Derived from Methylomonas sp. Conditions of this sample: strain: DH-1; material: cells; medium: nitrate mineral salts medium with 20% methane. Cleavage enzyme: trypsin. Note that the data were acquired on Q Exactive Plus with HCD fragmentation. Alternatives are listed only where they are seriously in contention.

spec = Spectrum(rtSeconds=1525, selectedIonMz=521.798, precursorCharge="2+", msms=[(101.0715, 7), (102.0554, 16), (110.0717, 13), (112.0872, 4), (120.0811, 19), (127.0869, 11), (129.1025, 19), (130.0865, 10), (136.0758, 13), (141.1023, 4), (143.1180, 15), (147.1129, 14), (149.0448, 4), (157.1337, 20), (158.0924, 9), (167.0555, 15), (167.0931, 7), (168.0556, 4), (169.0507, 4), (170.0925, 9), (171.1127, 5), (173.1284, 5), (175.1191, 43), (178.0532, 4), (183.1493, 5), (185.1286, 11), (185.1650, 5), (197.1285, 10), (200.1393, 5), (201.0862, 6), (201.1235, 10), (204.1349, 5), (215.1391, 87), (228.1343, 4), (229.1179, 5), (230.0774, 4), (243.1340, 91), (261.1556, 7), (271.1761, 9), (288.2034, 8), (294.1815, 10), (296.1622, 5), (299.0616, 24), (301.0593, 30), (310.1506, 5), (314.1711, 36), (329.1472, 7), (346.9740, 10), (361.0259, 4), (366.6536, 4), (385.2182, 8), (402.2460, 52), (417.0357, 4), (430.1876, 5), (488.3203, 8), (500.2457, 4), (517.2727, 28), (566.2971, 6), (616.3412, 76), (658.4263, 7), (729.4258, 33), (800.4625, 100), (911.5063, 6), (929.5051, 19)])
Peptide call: LEAIVDNLR
Confidence: 99%
Modifications: none
Formula: C45H79N13O15
Explained intensity: 66%
Backbone bonds with an ion: 8 of 8
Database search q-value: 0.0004
Order taken from the database: none
Peak assignments: 175.1191: y(1) | 288.2034: y(2) | 402.2460: y(3) | 517.2727: y(4) | 616.3412: y(5) | 729.4258: y(6) | 800.4625: y(7) | 929.5051: y(8) | 243.1340: b(2) | 314.1711: b(3) | 158.0924: y(1)-NH3 | 271.1761: y(2)-NH3 | 385.2182: y(3)-NH3 | 500.2457: y(4)-NH3 | 296.1622: b(3)-H2O | 215.1391: a(2) | 157.1337: int(AI-CO) | 185.1286: int(AI) | 200.1393: int(NL-CO) | 201.0862: int(EA) | 228.1343: int(NL) | 230.0774: int(DN) | 329.1472: int(VDN) | 102.0554: imm E | 112.0872: imm R-NH3